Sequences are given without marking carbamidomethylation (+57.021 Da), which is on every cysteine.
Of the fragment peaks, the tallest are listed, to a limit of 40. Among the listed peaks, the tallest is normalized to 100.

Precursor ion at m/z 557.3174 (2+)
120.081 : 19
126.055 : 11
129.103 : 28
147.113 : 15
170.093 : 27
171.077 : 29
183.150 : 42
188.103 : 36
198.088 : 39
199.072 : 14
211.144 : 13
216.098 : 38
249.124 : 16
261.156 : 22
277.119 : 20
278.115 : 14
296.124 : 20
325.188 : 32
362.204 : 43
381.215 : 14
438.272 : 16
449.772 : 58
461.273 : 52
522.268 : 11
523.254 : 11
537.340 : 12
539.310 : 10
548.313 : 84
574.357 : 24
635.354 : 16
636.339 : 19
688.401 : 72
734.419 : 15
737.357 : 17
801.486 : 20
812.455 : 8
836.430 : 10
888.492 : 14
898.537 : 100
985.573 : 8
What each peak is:
y1-H2O: 129.103
y1: 147.113
int. PI-CO: 183.150
a2: 188.103
b2-H2O: 198.088
b2-NH3: 199.072
int. PI: 211.144
b2: 216.098
y2: 261.156
b3-NH3: 296.124
int. PIN: 325.188
y3: 362.204
int. PINI: 438.272
y8++: 449.772
y4: 461.273
b5-H2O: 522.268
b5-NH3: 523.254
int. PINIV: 537.340
parent-H2O++: 548.313
y5: 574.357
b6-H2O: 635.354
b6-NH3: 636.339
y6: 688.401
b7-H2O: 734.419
y7: 801.486
y8: 898.537
y9: 985.573
Candidate: QSPINIVTNK (confidence 99%)
Error: +1.1 ppm
Cleavages seen: 9 of 9
Source protein: Carbonic anhydrase (ca4b, Q6DBS1)
Residues: 62-71
Observed mass: 1112.620 Da
Order not shown by the fragments: none

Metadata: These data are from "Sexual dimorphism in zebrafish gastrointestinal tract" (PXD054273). The sample is from Danio rerio. Recorded for this sample: material: gastrointestinal tract. Proteolysis was carried out with trypsin. Fragment spectra were generated by HCD and measured on Q Exactive HF.